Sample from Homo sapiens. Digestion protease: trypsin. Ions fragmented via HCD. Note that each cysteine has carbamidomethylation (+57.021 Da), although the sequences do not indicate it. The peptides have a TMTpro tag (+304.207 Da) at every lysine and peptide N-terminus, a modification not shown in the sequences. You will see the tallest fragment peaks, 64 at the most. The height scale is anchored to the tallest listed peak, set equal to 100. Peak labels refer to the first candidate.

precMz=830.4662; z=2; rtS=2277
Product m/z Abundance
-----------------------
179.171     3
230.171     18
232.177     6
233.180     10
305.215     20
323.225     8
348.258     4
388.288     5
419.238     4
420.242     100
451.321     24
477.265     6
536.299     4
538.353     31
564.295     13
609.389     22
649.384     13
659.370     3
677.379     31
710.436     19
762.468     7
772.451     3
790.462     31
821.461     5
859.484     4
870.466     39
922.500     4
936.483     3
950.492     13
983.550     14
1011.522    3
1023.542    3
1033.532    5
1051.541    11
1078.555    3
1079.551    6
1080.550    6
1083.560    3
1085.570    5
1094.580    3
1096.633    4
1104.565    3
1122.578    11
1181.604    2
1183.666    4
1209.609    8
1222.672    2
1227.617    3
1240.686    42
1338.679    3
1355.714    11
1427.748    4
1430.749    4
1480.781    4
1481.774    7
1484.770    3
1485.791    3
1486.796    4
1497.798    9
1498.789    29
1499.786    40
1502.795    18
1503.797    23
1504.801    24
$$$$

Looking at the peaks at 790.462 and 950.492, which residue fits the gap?
A residue mass of 160.031, that of cysteine (C) with carbamidomethylation, matches the observed gap of 160.030.

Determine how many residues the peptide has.
Its length is 10 residues.

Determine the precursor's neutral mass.
Evaluating 2 × (m/z − 1.00728) gives 1658.918 Da.

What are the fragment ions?
305.215 is intact tag, 420.242 is b1, 451.321 is y1, 477.265 is b2, 536.299 is a3, 538.353 is y2, 564.295 is b3, 609.389 is y3, 649.384 is a4, 659.370 is b4-H2O, 677.379 is b4, 710.436 is y4, 762.468 is a5, 772.451 is b5-H2O, 790.462 is b5, 821.461 is parent-H2O(2+), 870.466 is y5, 922.500 is a6, 950.492 is b6, 983.550 is y6, 1023.542 is a7, 1033.532 is b7-H2O, 1051.541 is b7, 1094.580 is a8, 1096.633 is y7, 1104.565 is b8-H2O, 1122.578 is b8, 1183.666 is y8, 1209.609 is b9, 1222.672 is y9-H2O, 1240.686 is y9

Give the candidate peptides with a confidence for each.
1. N[+0.9840]GSLICTASK: 0.99